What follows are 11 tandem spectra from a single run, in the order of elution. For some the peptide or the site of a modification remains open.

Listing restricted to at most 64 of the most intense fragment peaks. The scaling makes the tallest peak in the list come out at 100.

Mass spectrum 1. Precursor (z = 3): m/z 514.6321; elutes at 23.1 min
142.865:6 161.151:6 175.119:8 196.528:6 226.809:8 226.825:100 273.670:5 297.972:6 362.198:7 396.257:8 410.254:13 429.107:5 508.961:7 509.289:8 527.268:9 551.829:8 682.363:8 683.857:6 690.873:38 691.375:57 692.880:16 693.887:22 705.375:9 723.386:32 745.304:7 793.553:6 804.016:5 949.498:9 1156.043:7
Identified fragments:
175.119 y(1)
362.198 y(6)++
410.254 b(5)++
508.961 precursor-NH3+++
527.268 y(4)
551.829 b(8)++
705.375 y(6)-H2O
723.386 y(6)
949.498 y(8)-NH3
Peptide call: (tmtpro)-ATVSRPVSHQR [good, 90%]
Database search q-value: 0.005; Stretches of unproven order: A1-R5, P6-V7, H9-Q10

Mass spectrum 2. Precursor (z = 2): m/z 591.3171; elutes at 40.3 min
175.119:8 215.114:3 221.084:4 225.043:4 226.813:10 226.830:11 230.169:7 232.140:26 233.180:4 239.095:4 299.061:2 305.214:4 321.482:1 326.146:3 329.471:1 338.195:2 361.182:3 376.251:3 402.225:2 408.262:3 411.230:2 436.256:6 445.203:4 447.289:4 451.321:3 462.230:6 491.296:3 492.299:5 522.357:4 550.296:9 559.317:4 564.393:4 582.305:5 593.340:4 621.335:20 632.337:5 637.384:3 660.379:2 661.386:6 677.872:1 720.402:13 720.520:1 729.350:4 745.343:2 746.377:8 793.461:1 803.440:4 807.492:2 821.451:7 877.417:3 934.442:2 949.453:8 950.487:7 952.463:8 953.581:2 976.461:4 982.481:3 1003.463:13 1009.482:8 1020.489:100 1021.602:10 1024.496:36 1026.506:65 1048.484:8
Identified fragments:
175.119 y(1)
215.114 y(2)-NH3
232.140 y(2)
305.214 cleaved tag
361.182 y(3)
408.262 a(1)
436.256 b(1)
445.203 y(4)-NH3
462.230 y(4)
550.296 b(2)
582.305 precursor-H2O++
593.340 a(3)
621.335 b(3)
632.337 y(6)
720.402 b(4)
729.350 y(7)-NH3
746.377 y(7)
803.440 b(5)-H2O
821.451 b(5)
950.487 b(6)
Peptide call: (tmtpro)-MNAVTEGR [firm, 99%]
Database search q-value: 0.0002; Stretches of unproven order: none

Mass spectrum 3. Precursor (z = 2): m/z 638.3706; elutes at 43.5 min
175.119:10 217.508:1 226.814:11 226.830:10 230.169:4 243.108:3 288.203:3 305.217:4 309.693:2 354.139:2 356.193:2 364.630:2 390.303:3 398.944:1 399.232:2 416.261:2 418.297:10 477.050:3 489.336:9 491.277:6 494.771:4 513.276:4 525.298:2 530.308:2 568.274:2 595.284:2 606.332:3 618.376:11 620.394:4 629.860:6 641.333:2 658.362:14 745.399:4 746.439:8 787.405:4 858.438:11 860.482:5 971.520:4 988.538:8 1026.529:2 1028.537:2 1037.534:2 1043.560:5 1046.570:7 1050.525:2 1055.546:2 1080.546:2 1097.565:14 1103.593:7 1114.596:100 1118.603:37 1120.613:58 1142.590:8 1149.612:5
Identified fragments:
175.119 y(1)
288.203 y(2)
305.217 cleaved tag
356.193 int. NQL
390.303 a(1)
399.232 y(3)-NH3
416.261 y(3)
418.297 b(1)
489.336 b(2)
513.276 y(4)-NH3
530.308 y(4)
618.376 b(3)
629.860 precursor-NH3++
641.333 y(5)-NH3
658.362 y(5)
746.439 b(4)
787.405 y(6)
858.438 y(7)
860.482 b(5)
971.520 b(6)-NH3
988.538 b(6)
Peptide call: (tmtpro)-LAEQNQLR [firm, 99%]
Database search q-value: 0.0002; Stretches of unproven order: none

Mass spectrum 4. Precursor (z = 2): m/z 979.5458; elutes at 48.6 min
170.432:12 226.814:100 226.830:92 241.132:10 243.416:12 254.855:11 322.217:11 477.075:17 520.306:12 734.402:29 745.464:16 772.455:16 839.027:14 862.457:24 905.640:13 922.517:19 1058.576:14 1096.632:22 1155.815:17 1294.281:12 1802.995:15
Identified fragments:
520.306 b(2)
734.402 b(4)
772.455 y(4)
862.457 b(5)
1058.576 b(7)
1096.632 y(7)
Peptide call: (tmtpro)-QSVDQPVQTGYK(tmtpro) [good, 90%]
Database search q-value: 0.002; Stretches of unproven order: Q1-S2, V3-D4, P6-V7, T9-K12

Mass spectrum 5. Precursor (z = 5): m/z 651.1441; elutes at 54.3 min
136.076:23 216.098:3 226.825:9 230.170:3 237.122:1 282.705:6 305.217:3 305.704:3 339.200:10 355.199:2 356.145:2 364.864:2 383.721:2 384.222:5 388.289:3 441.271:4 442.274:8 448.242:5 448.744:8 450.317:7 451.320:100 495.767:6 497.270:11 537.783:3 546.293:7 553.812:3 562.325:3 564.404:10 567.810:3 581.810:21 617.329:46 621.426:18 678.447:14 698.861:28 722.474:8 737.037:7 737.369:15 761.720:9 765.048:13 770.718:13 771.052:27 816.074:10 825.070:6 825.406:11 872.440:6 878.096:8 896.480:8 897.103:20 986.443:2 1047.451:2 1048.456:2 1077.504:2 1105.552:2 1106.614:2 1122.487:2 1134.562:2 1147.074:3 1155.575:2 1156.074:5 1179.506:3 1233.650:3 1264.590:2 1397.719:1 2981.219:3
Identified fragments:
136.076 imm Y
216.098 int. NT
282.705 y(2)++
305.217 cleaved tag
339.200 b(3)++
451.320 y(1)
495.767 b(6)++
537.783 b(7)-NH3++
546.293 b(7)++
564.404 y(2)
581.810 b(8)++
617.329 b(9)++
621.426 y(3)
678.447 y(4)
698.861 b(10)++
737.037 b(18)+++
737.369 b(18)+++ iso1
770.718 b(19)+++
771.052 b(19)+++ iso1
825.070 b(20)+++
825.406 b(20)+++ iso1
1155.575 b(19)++
1156.074 b(19)++ iso1
1233.650 b(9)
Peptide call: (tmtpro)-RTDAQNTAAYIGNGDRAETYTGGLK(tmtpro) [firm, 99%]
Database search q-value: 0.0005; Stretches of unproven order: R1-D3, A4-N6, I11-E18

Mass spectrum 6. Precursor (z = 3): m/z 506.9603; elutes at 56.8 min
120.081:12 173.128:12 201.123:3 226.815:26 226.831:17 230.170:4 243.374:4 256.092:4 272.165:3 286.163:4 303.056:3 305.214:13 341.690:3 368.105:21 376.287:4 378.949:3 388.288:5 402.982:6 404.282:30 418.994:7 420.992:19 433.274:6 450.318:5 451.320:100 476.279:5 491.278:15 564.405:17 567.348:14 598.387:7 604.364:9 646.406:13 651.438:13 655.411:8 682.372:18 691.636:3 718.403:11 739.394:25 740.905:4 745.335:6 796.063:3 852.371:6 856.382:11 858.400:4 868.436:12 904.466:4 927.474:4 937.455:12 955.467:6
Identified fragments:
173.128 int. SL-CO
201.123 int. SL
305.214 cleaved tag
376.287 a(1)
404.282 b(1)
451.320 y(1)
564.405 y(2)
567.348 b(2)
651.438 y(3)
682.372 b(3)
739.394 b(4)
868.436 b(5)
927.474 a(6)
937.455 b(6)-H2O
955.467 b(6)
Peptide call: (tmtpro)-VYDGESLK(tmtpro) [firm, 99%]
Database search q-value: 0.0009; Stretches of unproven order: none

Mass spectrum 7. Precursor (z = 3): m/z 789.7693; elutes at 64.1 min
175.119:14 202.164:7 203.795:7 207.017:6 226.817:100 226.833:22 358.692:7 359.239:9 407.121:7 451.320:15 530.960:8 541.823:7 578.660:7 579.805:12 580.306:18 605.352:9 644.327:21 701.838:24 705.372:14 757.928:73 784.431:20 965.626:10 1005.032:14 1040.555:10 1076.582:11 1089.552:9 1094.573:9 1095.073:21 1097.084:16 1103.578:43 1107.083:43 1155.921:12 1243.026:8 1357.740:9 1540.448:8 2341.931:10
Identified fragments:
175.119 y(1)
359.239 y(3)
579.805 y(9)++
580.306 y(9)++ iso1
605.352 b(5)++
644.327 y(10)++
701.838 y(11)++
965.626 b(3)
1005.032 b(11)++
1040.555 b(12)++
1097.084 b(13)++
Peptide call: (tmtpro)-K(tmtpro)LDDEWRQEAEALR [good, 90%]
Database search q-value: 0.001; Stretches of unproven order: K1-D3, W6-E11

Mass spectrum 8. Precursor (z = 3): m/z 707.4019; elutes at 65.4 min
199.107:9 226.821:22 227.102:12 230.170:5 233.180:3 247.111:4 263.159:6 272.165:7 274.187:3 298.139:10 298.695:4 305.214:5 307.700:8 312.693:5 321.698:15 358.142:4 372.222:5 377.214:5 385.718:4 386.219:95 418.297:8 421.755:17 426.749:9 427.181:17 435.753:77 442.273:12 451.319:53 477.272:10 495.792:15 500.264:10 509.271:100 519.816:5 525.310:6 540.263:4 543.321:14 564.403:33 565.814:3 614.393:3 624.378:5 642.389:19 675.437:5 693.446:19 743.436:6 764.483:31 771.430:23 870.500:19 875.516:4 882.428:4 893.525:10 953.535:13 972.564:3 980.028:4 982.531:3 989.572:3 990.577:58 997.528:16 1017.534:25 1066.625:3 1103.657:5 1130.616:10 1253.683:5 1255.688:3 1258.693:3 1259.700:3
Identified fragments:
199.107 int. PE-CO
227.102 int. PE
247.111 int. VM(ox)
263.159 b(2)-H2O++
272.165 b(2)++
298.139 int. PEA
305.214 cleaved tag
312.693 b(3)-H2O++
321.698 b(3)++
377.214 b(4)-H2O++
386.219 b(4)++
426.749 b(5)-H2O++
427.181 int. PEAE
435.753 b(5)++
442.273 b(1)
451.319 y(1)
495.792 y(6)++
500.264 b(6)-H2O++
509.271 b(6)++
525.310 b(2)-H2O
540.263 int. PEAEI
543.321 b(2)
564.403 y(2)
565.814 b(7)++
614.393 a(3)
624.378 b(3)-H2O
642.389 b(3)
675.437 y(3)-H2O
693.446 y(3)
743.436 a(4)
764.483 y(4)
771.430 b(4)
870.500 b(5)
875.516 y(5)-H2O
893.525 y(5)
953.535 b(6)-CH4SO
972.564 y(6)-H2O
990.577 y(6)
1017.534 b(6)
1066.625 b(7)-CH4SO
1103.657 y(7)
1130.616 b(7)
Peptide call: (tmtpro)-HTVEVM(ox)IPEAEIK(tmtpro) [firm, 99%]
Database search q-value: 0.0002; Stretches of unproven order: none

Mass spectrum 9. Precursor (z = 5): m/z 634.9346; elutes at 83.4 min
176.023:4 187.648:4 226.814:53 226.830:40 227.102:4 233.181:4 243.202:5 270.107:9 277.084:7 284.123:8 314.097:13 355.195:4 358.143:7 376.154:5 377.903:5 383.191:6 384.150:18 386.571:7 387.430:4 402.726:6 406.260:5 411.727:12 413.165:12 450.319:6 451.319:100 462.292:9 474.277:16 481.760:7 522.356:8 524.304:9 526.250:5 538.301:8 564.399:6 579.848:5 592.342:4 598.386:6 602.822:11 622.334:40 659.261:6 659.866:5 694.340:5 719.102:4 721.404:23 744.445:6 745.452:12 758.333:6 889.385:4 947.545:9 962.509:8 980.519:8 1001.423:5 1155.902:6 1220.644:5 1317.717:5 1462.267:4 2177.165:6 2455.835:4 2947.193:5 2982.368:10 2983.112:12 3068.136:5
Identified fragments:
270.107 int. PGD
284.123 int. PEG
383.191 int. PEGV
384.150 int. PGDN
406.260 b(1)
451.319 y(1)
474.277 y(6)++
564.399 y(2)
622.334 b(3)
721.404 b(4)
947.545 y(6)
962.509 b(7)-H2O
980.519 b(7)
1317.717 b(10)-H2O
Peptide call: (tmtpro)-TTDVTGTIELPEGVEMVM(ox)PGDNIK(tmtpro) [tentative, 55%]; else (tmtpro)-TTDVTGTIELPEGVEM(ox)VMPGDNIK(tmtpro) [speculative, 35%]
The doubt is over which residue is modified.

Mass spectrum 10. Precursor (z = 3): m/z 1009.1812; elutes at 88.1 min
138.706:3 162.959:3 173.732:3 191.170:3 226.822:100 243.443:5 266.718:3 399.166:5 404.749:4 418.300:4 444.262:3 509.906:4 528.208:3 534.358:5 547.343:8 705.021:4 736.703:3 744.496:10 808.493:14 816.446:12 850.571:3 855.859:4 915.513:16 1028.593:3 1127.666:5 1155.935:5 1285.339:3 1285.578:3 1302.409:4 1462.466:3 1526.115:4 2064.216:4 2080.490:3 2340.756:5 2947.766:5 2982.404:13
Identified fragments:
399.166 int. PDW
404.749 y(4)++
418.300 b(1)
528.208 int. PDWE
534.358 y(2)-CH4SO
547.343 b(2)
744.496 y(4)-CH4SO
808.493 y(4)
816.446 b(5)
915.513 b(6)
1028.593 b(7)
1127.666 b(8)
Peptide call: (tmtpro)-IEPGDVLVTDMTDPDWEPIM(ox)K(tmtpro) [good, 90%]
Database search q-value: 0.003; Stretches of unproven order: P3-D5, T9-E17, P18-K21

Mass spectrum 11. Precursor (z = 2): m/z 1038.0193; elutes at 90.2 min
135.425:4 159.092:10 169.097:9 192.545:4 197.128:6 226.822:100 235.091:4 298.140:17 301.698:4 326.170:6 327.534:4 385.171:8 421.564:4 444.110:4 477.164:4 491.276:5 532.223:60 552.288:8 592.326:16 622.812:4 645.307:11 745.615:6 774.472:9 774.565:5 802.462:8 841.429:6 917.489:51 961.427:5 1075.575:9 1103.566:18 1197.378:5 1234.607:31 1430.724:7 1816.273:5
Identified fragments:
159.092 imm W
169.097 int. PA
197.128 int. PV
235.091 y(2)
298.140 int. PAE
326.170 int. PID
385.171 int. PAES
491.276 b(2)
532.223 y(5)
592.326 b(3)
645.307 y(6)
802.462 b(5)
841.429 y(8)
917.489 b(6)
1075.575 a(7)
1103.566 b(7)
1234.607 b(8)
1430.724 b(10)
Peptide call: (tmtpro)-GETPIDWMPVLPAESE [firm, 99%]
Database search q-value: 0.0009; Stretches of unproven order: G1-E2, P4-I5, P9-V10, P12-E14, S15-E16

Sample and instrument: Protein cleavage by trypsin. The instrument used was Orbitrap Fusion Lumos.